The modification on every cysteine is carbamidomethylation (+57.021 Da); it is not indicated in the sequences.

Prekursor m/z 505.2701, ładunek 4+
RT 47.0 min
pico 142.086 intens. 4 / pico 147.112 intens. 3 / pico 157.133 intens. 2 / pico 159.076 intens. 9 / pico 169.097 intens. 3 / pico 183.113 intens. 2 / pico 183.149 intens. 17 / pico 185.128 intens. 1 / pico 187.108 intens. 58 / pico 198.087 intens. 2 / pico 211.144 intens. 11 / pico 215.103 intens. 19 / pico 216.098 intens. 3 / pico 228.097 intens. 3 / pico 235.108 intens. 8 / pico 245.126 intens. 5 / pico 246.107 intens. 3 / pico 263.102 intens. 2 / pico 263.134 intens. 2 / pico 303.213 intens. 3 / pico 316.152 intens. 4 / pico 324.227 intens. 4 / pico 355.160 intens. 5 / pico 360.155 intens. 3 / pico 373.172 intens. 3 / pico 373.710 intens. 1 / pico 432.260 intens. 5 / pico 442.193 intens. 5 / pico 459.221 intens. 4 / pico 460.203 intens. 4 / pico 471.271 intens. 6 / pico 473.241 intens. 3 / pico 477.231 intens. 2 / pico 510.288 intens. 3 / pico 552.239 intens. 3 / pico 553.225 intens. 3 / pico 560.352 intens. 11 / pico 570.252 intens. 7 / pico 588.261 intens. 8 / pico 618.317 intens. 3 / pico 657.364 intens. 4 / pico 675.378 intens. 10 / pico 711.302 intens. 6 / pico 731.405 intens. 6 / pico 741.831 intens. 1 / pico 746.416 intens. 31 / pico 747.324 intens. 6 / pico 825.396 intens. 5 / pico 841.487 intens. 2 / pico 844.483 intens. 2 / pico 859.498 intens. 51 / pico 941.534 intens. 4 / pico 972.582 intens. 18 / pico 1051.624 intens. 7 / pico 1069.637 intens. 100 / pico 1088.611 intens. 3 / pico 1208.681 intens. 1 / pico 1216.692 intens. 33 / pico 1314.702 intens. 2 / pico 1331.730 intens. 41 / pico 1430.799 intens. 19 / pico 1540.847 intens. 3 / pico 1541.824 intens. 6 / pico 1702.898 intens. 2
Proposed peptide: DVTGSQVDFPIIADKERK (very high)
Modified residues: none | Molecular formula: C88H144N24O30 | Mass error: +1.6 ppm | Backbone bonds with an ion: 16 of 17 | Organism: Sordaria macrospora | Order taken from the database: D1-V2
Peak assignments:
m/z 147.112: y1
m/z 157.133: internal IA-CO
m/z 159.076: internal TG
m/z 183.149: internal PI-CO
m/z 185.128: internal IA
m/z 187.108: a2
m/z 198.087: internal SQ-H2O
m/z 211.144: internal PI
m/z 215.103: b2
m/z 216.098: internal SQ
m/z 228.097: internal TGS-H2O
m/z 235.108: internal DF-CO
m/z 245.126: internal FP
m/z 246.107: internal TGS
m/z 263.102: internal DF
m/z 303.213: y2
m/z 316.152: b3
m/z 324.227: internal PII
m/z 355.160: b4-H2O
m/z 360.155: internal DFP
m/z 373.172: b4
m/z 373.710: y6^2
m/z 432.260: y3
m/z 442.193: b5-H2O
m/z 459.221: internal VDFP
m/z 460.203: b5
m/z 473.241: internal DFPI
m/z 510.288: internal PIIAD
m/z 560.352: y4
m/z 570.252: b6-H2O
m/z 588.261: b6
m/z 657.364: y5-H2O
m/z 675.378: y5
m/z 746.416: y6
m/z 841.487: y7-H2O
m/z 859.498: y7
m/z 972.582: y8
m/z 1051.624: y9-H2O
m/z 1069.637: y9
m/z 1216.692: y10
m/z 1314.702: y11-NH3
m/z 1331.730: y11
m/z 1430.799: y12
m/z 1540.847: y13-H2O
m/z 1541.824: y13-NH3
m/z 1702.898: y15

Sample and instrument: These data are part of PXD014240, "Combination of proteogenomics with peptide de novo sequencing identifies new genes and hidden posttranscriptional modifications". The sample was sourced from Sordaria macrospora. Sample details: strain: R19027 (wild type); genotype: wild type; genome: PRJNA391581; material: mycelium; time: 7 days; medium: BMM liquid medium; method: trypsin digestion, pH 8. Digestion enzyme: trypsin.